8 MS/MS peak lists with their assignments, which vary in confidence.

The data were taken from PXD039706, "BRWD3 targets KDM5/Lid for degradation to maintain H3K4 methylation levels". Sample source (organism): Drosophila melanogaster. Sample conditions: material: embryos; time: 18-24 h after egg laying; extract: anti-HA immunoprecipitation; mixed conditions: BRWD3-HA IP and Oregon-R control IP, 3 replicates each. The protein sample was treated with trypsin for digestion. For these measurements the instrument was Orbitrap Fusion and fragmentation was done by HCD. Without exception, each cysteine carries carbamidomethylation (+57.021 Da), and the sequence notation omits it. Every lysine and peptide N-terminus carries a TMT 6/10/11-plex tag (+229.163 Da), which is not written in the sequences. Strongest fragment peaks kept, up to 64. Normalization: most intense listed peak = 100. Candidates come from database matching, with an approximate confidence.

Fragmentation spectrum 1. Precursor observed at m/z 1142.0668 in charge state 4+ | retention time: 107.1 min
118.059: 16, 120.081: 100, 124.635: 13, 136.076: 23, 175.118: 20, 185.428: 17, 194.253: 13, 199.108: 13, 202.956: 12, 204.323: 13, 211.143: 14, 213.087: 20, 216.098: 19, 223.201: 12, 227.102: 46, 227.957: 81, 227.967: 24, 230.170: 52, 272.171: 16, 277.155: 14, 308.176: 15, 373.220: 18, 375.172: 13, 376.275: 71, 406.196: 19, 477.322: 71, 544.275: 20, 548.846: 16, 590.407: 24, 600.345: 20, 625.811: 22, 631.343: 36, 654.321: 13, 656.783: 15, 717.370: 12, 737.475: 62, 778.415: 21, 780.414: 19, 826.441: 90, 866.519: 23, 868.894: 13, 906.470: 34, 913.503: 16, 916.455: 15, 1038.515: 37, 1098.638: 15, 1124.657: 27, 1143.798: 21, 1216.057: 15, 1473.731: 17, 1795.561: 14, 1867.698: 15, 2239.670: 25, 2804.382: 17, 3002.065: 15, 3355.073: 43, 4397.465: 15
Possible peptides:
1. ICQFQFNTGFIPEPETLITFTNQDLDDLPDPEQVTPR - strong, 90%
Explained peaks:
immonium F 120.08
y1 175.12
intact tag 230.17
y2 272.17
y3 373.22
y5 600.35
b3 631.34
b4 778.42
y7 826.44
b5 906.47
y9 1038.52

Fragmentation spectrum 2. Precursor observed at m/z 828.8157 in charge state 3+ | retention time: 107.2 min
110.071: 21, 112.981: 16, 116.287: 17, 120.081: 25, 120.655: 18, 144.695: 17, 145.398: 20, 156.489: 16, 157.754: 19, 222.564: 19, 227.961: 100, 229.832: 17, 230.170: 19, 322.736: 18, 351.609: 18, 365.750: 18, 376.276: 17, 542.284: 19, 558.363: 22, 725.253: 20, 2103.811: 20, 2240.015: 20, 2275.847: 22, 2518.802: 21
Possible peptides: not identified

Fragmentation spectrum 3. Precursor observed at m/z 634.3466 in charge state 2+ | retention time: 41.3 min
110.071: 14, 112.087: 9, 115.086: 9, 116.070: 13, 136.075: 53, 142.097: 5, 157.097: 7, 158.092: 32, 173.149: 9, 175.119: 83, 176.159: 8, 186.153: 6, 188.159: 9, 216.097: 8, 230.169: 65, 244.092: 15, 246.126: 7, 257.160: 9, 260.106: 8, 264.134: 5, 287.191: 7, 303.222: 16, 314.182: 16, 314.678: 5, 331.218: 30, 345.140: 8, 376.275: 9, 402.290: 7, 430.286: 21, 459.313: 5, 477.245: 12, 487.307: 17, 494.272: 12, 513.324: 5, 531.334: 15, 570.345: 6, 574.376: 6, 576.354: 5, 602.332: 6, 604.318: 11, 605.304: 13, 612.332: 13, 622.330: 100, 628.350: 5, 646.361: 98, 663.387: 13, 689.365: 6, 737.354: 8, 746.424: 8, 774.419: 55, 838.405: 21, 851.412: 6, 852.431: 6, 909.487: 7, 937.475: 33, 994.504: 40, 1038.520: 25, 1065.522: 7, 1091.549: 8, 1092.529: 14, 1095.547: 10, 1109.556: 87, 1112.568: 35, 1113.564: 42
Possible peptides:
1. TAETGYIQR - weak, 45%
2. TAETGYLQR - very weak, 5%
Leucine and isoleucine cannot be told apart here.
Explained peaks for the first candidate:
immonium R-NH3 112.09
immonium Y 136.08
y1-NH3 158.09
y1 175.12
intact tag 230.17
a1 303.22
b1 331.22
b5 689.37
b6 852.43
y8 937.48

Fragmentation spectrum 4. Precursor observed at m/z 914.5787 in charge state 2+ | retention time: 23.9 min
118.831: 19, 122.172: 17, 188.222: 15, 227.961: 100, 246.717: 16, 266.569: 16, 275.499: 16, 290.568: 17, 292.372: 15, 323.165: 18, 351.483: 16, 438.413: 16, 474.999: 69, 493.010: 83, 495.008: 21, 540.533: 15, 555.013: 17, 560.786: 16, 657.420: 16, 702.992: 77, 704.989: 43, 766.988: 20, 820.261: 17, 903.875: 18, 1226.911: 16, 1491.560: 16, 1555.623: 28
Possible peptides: unassigned

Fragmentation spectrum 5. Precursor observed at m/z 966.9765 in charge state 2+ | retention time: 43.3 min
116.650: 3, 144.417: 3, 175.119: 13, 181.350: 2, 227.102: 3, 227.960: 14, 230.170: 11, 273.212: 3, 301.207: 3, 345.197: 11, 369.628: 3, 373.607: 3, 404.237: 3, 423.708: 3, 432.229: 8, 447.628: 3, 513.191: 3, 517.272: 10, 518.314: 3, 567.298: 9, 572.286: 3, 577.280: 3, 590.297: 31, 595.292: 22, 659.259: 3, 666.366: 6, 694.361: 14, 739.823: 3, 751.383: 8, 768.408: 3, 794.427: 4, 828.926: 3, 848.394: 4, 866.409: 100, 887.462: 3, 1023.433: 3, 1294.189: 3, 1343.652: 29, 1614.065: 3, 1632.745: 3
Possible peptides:
1. ASSDPSIATNQDNLDR - strong, 85%
Explained peaks:
y1 175.12
intact tag 230.17
a1 273.21
b1 301.21
y4 517.27
b4-H2O 572.29
b4 590.30
b7 887.46
y12 1343.65
y15 1632.75

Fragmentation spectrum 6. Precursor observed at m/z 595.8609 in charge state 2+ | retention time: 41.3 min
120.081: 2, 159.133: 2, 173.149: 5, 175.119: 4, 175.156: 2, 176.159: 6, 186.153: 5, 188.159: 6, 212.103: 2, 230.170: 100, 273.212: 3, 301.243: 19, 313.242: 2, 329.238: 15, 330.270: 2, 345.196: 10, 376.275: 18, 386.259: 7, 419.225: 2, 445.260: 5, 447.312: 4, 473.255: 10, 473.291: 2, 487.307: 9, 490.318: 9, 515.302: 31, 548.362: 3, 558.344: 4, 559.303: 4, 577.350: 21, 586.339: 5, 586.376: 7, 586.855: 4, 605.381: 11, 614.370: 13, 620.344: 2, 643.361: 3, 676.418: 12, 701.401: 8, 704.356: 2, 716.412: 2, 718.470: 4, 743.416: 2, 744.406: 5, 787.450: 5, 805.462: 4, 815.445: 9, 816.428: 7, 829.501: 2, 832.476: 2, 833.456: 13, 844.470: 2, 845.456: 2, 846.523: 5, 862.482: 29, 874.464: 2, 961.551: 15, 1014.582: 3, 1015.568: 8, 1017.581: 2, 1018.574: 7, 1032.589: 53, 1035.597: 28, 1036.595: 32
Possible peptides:
1. VGEVSNK - strong, 90%
Explained peaks:
intact tag 230.17
a1 301.24
b1 329.24
y1 376.28
b2 386.26
y2-NH3 473.29
a3 487.31
y2 490.32
b3 515.30
y3 577.35
a4 586.38
prec-H2O^2 586.86
b4 614.37
y4 676.42
b5 701.40
y5-H2O 787.45
y5 805.46
b6 815.45
y6-H2O 844.47
y6-NH3 845.46
y6 862.48

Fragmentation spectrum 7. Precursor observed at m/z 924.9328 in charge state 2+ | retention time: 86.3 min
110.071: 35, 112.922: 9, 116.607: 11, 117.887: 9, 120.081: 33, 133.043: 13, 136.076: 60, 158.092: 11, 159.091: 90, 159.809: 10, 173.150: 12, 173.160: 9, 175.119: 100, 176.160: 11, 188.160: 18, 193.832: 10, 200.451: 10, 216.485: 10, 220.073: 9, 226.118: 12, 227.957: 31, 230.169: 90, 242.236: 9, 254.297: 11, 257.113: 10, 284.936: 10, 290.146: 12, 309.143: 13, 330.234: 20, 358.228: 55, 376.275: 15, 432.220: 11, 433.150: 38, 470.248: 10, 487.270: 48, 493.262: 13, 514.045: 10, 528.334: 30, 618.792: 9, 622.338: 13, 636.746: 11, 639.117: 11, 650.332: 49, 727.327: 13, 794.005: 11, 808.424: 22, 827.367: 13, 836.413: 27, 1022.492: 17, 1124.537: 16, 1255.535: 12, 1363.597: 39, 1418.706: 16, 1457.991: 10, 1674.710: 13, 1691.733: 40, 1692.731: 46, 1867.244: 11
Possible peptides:
1. QEYWWTYICDR - strong, 95%
Explained peaks:
immonium C(cam) 133.04
immonium Y 136.08
y1-NH3 158.09
immonium W 159.09
y1 175.12
intact tag 230.17
y2 290.15
a1 330.23
b1 358.23
y3-NH3 433.15
b2-NH3 470.25
b2 487.27
a3 622.34
b3 650.33
y6 827.37
b4 836.41
b5 1022.49

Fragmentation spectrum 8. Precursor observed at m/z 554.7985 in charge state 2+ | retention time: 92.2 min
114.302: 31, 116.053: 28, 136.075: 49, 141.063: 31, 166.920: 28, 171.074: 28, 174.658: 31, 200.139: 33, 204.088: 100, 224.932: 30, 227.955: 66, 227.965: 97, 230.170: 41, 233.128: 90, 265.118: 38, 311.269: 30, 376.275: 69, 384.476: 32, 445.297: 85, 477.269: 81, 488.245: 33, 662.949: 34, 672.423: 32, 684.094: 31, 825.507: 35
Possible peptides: no peptide assigned